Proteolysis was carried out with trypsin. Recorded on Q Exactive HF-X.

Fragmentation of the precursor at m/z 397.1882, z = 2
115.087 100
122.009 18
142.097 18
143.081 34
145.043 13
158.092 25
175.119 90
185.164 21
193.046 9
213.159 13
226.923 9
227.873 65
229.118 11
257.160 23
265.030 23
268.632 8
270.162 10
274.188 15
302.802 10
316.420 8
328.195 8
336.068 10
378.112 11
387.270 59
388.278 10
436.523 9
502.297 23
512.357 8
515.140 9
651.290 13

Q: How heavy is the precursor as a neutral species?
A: 792.362 Da; that is (m/z − 1.00728) times 2.

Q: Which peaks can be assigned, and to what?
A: 175.119 = y1, 274.188 = y2, 387.270 = y3, 502.297 = y4, 651.290 = y5, 143.081 = b2, 158.092 = y1-NH3, 257.160 = y2-NH3, 115.087 = a2, 185.164 = internal LV-CO, 213.159 = internal LV, 229.118 = internal DL, 265.030 = internal C[Methylthio]D, 336.068 = internal AC[Methylthio]D, 378.112 = internal C[Methylthio]DL

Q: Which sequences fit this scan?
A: AAC[Methylthio]DLVR
Match confidence: very strong, 99%